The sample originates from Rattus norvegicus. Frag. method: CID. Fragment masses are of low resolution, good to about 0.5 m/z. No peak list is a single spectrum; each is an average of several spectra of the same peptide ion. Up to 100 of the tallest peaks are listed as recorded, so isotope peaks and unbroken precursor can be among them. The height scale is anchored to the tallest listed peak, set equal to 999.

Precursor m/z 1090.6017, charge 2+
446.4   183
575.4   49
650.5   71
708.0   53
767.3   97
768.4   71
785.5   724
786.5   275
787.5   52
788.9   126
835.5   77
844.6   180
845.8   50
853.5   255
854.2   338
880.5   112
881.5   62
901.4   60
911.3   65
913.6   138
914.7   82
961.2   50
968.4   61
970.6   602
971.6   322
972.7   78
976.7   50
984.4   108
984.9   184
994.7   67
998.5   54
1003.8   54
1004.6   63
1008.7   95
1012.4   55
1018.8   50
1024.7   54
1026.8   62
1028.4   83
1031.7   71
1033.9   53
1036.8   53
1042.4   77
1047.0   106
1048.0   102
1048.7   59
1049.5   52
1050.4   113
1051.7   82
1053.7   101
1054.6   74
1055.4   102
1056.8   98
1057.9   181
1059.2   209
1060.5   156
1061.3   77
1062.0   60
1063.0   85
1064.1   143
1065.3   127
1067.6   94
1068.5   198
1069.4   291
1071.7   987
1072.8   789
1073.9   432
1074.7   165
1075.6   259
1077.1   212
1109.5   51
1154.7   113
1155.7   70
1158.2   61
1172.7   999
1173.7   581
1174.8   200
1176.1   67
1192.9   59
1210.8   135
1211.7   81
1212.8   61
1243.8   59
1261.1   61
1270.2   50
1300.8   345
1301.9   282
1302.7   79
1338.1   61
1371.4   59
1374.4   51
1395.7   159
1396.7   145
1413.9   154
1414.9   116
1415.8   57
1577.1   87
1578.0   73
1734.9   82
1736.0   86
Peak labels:
446.4: y4
575.4: y5
785.5: y7
913.6: y8
970.6: y9
1071.7: y10
1172.7: y11
1300.8: y12
1413.9: y13
788.9: y14++
853.5: y15++
767.3: b6
880.5: b7
1008.7: b8
1109.5: b9
1210.8: b10
1395.7: b12
1734.9: b15
1053.7: y10-H2O
1154.7: y11-H2O
786.5: y7 isotope
881.5: b7 isotope
914.7: y8 isotope
971.6: y9 isotope
1072.8: y10 isotope
1173.7: y11 isotope
1211.7: b10 isotope
1301.9: y12 isotope
1396.7: b12 isotope
1414.9: y13 isotope
1736.0: b15 isotope
First choice: LVFDEYLKTTGKPIEASIR (99%)
Explained intensity: 54%; Bond coverage: 11 of 18; From protein: Annexin A6 (Anxa6, P48037); Species: Rattus norvegicus; Order taken from the database: L1-D4, P13-I14, A16-R19